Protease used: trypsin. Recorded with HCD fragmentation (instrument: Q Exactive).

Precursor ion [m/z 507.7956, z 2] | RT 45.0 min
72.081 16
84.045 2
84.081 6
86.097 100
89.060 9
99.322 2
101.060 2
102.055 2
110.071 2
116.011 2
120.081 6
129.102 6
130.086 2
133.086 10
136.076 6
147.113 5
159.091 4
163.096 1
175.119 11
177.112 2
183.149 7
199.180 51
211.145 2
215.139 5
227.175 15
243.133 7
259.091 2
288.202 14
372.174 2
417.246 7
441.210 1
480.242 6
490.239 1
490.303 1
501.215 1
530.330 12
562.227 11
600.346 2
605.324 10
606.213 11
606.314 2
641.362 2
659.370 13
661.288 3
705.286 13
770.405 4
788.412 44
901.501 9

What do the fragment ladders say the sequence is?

With m/z 507.7956 and charge 2+, the precursor has a neutral mass of 1013.577 Da.

y ladder (C-terminus first), start = water + proton (19.018):
y1 175.119: +156.101 = R
y2 288.202: +113.083 = L/I
y3 417.246: +129.044 = E
y4 530.330: +113.084 = L/I
y5 659.370: +129.040 = E
y6 788.412: +129.042 = E
y7 901.501: +113.089 = L/I
Remainder from the last y ion to MH+: 113.08 = L/I

Spectrum assigned to LLEEIELR (calc. 1013.576 Da). The masses do not tell L from I, so that choice is not read from the ladders.

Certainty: 99%
Peak labels: 175.119 y1; 288.202 y2; 417.246 y3; 530.330 y4; 659.370 y5; 788.412 y6; 901.501 y7; 227.175 b2; 641.362 y5-H2O; 770.405 y6-H2O; 199.180 a2; 215.139 int LE-CO; 243.133 int LE; 259.091 int EE; 372.174 int LEE; 501.215 int EEIE; 84.045 Imm-E-H2O; 86.097 Imm-L/I; 102.055 Imm-E